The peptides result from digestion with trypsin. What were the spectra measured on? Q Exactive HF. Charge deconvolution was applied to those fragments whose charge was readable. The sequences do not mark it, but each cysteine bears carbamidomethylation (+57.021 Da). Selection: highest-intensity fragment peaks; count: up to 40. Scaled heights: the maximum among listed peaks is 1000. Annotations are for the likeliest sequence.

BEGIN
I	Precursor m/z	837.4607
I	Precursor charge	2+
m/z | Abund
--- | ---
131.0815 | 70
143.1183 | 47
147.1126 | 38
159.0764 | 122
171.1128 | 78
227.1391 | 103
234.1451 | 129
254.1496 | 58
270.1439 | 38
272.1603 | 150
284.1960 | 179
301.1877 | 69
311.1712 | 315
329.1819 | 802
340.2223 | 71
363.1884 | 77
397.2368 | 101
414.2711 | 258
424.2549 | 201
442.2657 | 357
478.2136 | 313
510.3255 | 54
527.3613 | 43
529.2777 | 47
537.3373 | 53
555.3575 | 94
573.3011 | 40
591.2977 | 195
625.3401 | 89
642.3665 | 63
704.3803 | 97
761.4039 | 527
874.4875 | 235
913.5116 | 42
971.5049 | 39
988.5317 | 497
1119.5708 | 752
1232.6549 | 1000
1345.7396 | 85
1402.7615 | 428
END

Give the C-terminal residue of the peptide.
That is lysine (K).

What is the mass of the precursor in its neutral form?
1672.907 Da, from (m/z − 1.00728) × 2.

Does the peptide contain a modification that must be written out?
No reportable modification.

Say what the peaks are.
147.1126 -> y1; 234.1451 -> y2; 363.1884 -> y3; 478.2136 -> y4; 591.2977 -> y5; 704.3803 -> y6; 761.4039 -> y7; 874.4875 -> y8; 988.5317 -> y9; 1119.5708 -> y10; 1232.6549 -> y11; 1345.7396 -> y12; 1402.7615 -> y13; 159.0764 -> b2; 272.1603 -> b3; 329.1819 -> b4; 442.2657 -> b5; 913.5116 -> b9; 971.5049 -> y9-NH3; 254.1496 -> b3-H2O; 311.1712 -> b4-H2O; 424.2549 -> b5-H2O; 537.3373 -> b6-H2O; 131.0815 -> a2; 301.1877 -> a4; 414.2711 -> a5; 143.1183 -> int(IG-CO); 171.1128 -> int(IG); 284.1960 -> int(IGI)

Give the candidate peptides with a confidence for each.
SAIGILMNLGLIDESK
Probability: 99%
Could also be: none

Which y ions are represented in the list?
y1, y2, y3, y4, y5, y6, y7, y8, y9, y10, y11, y12 and y13.

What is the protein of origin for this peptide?
Methylenetetrahydrofolate reductase (NADH) 1 (MTHFR1, Q9SE60), residues 292 to 307; it is shared, with other genes numbering 1.

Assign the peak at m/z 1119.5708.
The signal at m/z 1119.5708 is annotated y10: the last 10 residues (MNLGLIDESK), charge 1+.